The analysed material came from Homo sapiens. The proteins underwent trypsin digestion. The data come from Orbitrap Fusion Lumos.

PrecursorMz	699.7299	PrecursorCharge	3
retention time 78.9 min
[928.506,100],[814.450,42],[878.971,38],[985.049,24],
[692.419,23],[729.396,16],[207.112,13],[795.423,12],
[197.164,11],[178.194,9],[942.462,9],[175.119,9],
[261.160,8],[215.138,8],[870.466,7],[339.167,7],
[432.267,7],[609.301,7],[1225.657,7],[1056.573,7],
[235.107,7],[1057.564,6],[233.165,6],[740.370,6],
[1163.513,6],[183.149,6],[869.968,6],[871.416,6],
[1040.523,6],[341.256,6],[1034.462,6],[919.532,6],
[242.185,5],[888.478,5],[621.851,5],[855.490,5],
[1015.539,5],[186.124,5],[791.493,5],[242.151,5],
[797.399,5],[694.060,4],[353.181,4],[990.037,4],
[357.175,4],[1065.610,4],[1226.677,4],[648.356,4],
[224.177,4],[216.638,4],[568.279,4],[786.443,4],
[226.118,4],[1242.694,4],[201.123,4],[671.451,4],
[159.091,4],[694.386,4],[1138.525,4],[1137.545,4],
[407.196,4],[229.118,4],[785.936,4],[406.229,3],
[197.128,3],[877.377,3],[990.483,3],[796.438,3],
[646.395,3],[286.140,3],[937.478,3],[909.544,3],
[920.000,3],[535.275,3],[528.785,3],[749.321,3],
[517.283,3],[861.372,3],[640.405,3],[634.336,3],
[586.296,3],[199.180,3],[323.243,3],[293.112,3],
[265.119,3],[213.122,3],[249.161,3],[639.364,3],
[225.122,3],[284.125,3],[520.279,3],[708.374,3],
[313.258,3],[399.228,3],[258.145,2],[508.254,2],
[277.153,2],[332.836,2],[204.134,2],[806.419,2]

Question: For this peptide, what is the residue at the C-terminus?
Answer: Arginine, written R.

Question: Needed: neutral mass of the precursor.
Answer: 2096.168 Da = 3 × (m/z − 1.00728).

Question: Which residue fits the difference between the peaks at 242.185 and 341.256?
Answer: Taking the difference yields 99.071, in agreement with valine (V), residue mass 99.068.

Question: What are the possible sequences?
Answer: KIVEGISQPIWLVSDTRR [0.99]

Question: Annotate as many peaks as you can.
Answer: 159.09 imm. W; 175.12 y1; 201.12 IS internal; 216.64 y3^2+; 224.18 b2-H2O; 226.12 QP internal; 229.12 VE internal; 242.19 b2; 258.15 GIS internal; 286.14 VEG internal; 313.26 a3; 323.24 b3-H2O; 341.26 b3; 432.27 y3; 621.85 y10^2+; 634.34 y5; 640.41 b6; 694.06 p-NH3^3+; 729.40 y12^2+; 785.94 y13^2+; 786.44 y13^2+ isotope; 814.45 y14^2+; 855.49 b8; 869.97 y15-H2O^2+; 870.47 y15-NH3^2+; 878.97 y15^2+; 920.00 y16-NH3^2+; 928.51 y16^2+; 985.05 y17^2+; 1015.54 y8-NH3; 1225.66 y10-NH3; 1242.69 y10

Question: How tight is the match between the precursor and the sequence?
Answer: From the calculated m/z, 699.7320, an error of -3.0 ppm follows.

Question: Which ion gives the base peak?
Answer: Peak m/z 928.506 -> y16^2+: the last 16 residues (VEGISQPIWLVSDTRR), charge 2+.

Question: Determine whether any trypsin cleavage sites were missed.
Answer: It contains 2, located after K1 and R17.